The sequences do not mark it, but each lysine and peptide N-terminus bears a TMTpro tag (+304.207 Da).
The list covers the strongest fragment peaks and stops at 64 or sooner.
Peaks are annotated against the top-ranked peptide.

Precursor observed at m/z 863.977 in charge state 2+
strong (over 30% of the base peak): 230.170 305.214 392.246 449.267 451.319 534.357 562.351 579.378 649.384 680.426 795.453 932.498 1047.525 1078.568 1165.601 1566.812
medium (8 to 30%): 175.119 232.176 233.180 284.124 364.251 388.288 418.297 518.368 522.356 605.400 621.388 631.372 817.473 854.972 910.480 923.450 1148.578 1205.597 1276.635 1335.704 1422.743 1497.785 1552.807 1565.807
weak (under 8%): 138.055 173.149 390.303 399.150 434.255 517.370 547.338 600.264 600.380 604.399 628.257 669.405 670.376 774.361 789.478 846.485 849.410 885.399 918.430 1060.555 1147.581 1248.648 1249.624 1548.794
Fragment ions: 284.124: int. PAN(deam); 305.214: tag ion; 364.251: a1; 392.246: b1; 399.150: int. PAN(deam)D; 449.267: b2; 451.319: y1; 522.356: y2; 534.357: a3; 562.351: b3; 579.378: y3; 621.388: a4; 631.372: b4-H2O; 649.384: b4; 680.426: y4; 789.478: a6; 795.453: y5; 817.473: b6; 854.972: precursor-H2O++; 910.480: y6; 932.498: b7; 1047.525: b8; 1060.555: y8-H2O; 1078.568: y8; 1147.581: y9-H2O; 1148.578: b9; 1165.601: y9; 1205.597: b10; 1276.635: b11; 1335.704: y11
Proposed sequence: SGLSPAN(deam)DTGAK (prob. 99%)
PTMs: deamidation on N7
Elemental formula: C61[13C]14H125N15[15N]4O26
Explained intensity: 73%
Backbone bonds with an ion: 10 of 11
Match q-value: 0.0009
Neutral mass: 1725.939 Da

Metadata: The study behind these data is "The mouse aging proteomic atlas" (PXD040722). The origin of the sample is Mus musculus. The sample: strain: C57BL/6J; genotype: wild type; mixed in run: ages 6, 15, 24 and 30 months. Digestion enzyme: trypsin. Measurements were performed with Orbitrap Fusion Lumos as the instrument.